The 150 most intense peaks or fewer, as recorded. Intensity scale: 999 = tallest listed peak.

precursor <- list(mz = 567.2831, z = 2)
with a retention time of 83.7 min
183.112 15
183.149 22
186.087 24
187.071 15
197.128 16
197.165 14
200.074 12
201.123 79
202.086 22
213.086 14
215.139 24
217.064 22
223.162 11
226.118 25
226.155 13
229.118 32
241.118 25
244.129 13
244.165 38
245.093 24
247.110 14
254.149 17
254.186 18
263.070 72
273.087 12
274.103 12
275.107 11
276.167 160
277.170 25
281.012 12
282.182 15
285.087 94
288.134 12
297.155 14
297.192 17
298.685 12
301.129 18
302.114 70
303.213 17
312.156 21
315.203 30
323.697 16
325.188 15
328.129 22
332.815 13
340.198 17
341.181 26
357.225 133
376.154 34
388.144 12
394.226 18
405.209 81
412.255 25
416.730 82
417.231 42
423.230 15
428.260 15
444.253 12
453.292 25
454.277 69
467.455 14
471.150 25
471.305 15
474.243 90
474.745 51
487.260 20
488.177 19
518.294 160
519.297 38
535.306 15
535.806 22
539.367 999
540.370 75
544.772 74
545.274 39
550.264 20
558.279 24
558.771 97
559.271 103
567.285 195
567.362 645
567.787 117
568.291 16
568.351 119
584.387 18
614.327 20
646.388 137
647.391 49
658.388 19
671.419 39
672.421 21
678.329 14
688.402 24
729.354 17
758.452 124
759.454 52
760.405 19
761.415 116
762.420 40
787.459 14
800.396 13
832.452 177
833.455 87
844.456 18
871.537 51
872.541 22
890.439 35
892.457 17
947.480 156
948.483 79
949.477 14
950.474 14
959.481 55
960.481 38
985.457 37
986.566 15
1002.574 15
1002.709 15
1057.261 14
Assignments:
- y2 +TR, 276.167
- y3 +E, 405.209
- y4 +L, 518.294
- y5 +K, 646.388
- y5++, 323.697
- y6 +D, 761.415
- y7 +A, 832.452
- y7++, 416.730
- y8 +D, 947.480
- y8++, 474.243
- b2 +WD, 302.114
- b4 +AD, 488.177
- b6 +KL, 729.354
- precursor-H2O++, 558.279
- precursor-NH3++, 558.771
- precursor++, 567.285
- y2 13C, 277.170
- y7++ 13C, 417.231
- y8++ 13C, 474.745
- y4 13C, 519.297
- precursor-NH3++ 13C, 559.271
- precursor++ 13C, 567.787
- precursor++ 13C2, 568.291
- y5 13C, 647.391
- y6 13C, 762.420
- y7 13C, 833.455
- y8 13C, 948.483
ID: WDADKLETR [0.99]
Mods: none
Elemental formula: C49H76N14O17
Share of listed intensity explained: 35%
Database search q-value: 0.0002
Source protein: Aspartyl/glutamyl-tRNA(Asn/Gln) amidotransferase subunit B (gatB, Q8KAE8)
Taxon: Chlorobaculum tepidum
Precursor neutral mass: 1132.552 Da
Specificity: one end was not made by the enzyme

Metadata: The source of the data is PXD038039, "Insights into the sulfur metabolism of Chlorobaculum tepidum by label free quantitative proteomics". Species of origin: Chlorobaculum tepidum TLS. Experimental condition: material: whole cell lysate; time: 40 hours post incubation. Digest: trypsin. Fragmentation mode: HCD.